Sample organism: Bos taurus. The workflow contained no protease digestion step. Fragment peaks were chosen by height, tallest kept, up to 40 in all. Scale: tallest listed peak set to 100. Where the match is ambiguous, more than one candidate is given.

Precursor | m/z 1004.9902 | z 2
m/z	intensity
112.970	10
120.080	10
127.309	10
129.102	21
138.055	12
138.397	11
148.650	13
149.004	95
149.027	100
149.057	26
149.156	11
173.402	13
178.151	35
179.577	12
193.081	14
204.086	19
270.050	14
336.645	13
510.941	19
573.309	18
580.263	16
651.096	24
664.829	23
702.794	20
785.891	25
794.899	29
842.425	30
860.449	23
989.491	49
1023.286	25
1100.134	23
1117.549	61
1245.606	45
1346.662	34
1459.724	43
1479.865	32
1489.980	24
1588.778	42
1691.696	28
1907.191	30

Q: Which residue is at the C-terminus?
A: That is serine (S).

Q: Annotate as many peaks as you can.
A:
120.080	imm(F)
193.081	y2
664.829	b11-H2O++
785.891	b13-H2O++
794.899	b13++
842.425	b7
989.491	b8
1117.549	b9
1245.606	b10
1346.662	b11
1459.724	b12
1588.778	b13

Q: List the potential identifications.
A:
1. IDENKELFQQTLELDSS (confident)

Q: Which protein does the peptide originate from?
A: E3 ubiquitin-protein ligase (UBR2, E1BCW1), residues 1057 to 1073.

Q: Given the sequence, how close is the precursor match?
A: The calculated m/z is 1004.9891, so the error is +1.1 ppm.

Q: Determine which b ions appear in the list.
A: b7, b8, b9, b10, b11, b12 and b13.